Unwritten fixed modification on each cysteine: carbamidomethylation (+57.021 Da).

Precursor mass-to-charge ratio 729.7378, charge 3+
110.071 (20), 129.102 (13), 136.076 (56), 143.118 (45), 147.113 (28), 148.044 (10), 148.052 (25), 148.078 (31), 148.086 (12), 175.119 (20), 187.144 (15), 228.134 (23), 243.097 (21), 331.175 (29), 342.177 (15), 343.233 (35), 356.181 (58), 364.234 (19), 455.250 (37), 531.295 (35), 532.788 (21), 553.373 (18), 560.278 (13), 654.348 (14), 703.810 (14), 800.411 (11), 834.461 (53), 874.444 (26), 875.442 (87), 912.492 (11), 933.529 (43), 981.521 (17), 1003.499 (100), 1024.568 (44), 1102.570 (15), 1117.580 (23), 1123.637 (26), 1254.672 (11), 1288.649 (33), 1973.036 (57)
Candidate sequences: {"LLHYLGHVMVN[Deamidated]GPTTPIPVK": "85%"}
Chemical formula: C102H163N25O26S | Error: -0.3 ppm | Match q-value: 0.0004 | Observed mass: 2186.192 Da | Order not shown by the fragments: Y4-H7, N11-T15, P16-I17, P18-V19
Fragment assignments:
110.071 20 imm H
129.102 13 y1-H2O
136.076 56 imm Y
143.118 45 unassigned
147.113 28 y1
148.044 10 unassigned
148.052 25 unassigned
148.078 31 unassigned
148.086 12 unassigned
175.119 20 unassigned
187.144 15 unassigned
228.134 23 unassigned
243.097 21 unassigned
331.175 29 unassigned
342.177 15 unassigned
343.233 35 y3
356.181 58 unassigned
364.234 19 b3
455.250 37 unassigned
531.295 35 unassigned
532.788 21 b9²⁺
553.373 18 y5
560.278 13 unassigned
654.348 14 y18³⁺
703.810 14 unassigned
800.411 11 unassigned
834.461 53 b7
874.444 26 unassigned
875.442 87 unassigned
912.492 11 y17²⁺
933.529 43 b8
981.521 17 unassigned
1003.499 100 unassigned
1024.568 44 y10
1102.570 15 unassigned
1117.580 23 unassigned
1123.637 26 y11
1254.672 11 y12
1288.649 33 unassigned
1973.036 57 unassigned

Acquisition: This sample is of Homo sapiens origin. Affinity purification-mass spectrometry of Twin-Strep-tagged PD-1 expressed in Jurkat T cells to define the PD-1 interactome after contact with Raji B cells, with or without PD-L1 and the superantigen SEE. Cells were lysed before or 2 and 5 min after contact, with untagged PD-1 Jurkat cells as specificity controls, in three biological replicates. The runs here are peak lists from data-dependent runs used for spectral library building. Sample conditions: strain: Jurkat T cells with Raji B cells; material: cell lysate; extract: Strep-Tactin affinity purification of PD-1 complexes. The peptides come from proteins digested with trypsin. Note that the instrument was Orbitrap Fusion Lumos. These are deconvoluted peaks, so an ion of higher charge, the precursor included, can appear at its 1+ m/z.